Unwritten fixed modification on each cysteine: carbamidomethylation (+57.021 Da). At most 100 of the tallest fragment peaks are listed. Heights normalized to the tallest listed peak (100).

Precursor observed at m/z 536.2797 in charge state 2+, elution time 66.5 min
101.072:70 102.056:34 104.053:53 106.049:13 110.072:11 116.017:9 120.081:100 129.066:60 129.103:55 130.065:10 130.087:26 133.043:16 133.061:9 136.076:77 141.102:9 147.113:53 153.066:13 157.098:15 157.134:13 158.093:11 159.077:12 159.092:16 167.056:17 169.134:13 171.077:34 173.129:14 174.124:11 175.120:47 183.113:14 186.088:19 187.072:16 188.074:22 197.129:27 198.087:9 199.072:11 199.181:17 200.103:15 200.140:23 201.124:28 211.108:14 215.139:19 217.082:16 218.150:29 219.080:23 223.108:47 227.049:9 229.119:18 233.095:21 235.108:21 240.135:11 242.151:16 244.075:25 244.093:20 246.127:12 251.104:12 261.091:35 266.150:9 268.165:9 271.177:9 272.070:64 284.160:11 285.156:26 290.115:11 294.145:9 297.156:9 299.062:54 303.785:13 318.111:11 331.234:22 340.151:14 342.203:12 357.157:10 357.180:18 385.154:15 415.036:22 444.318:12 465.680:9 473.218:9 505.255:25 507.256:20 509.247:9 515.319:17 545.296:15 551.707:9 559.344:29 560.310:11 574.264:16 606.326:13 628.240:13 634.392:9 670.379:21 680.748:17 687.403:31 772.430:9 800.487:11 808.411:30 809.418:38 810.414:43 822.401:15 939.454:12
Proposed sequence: [-17.0265]-QCLQDLLAK - 99%
PTMs: cyclisation to pyroglutamate on the N-terminus | Elemental formula: C46H78N12O15S | Mass error: +1.7 ppm | Explained intensity: 26% | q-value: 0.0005
Labelled peaks: 147.113 is y1; 218.150 is y2; 331.234 is y3; 444.318 is y4; 559.344 is y5; 687.403 is y6; 800.487 is y7; 272.070 is b2; 385.154 is b3; 628.240 is b5; 129.103 is y1-H2O; 130.087 is y1-NH3; 200.140 is y2-H2O; 201.124 is y2-NH3; 670.379 is y6-NH3; 244.075 is a2; 357.157 is a3; 101.072 is imm. Q; 133.043 is imm. C(cam)

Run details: The sample was obtained from Actinia fragacea. Experimental condition: extract: SDT buffer protein extract, trypsin digest. The sample was digested using trypsin. The mass spectrometer used was Q Exactive HF, with HCD as the fragmentation method.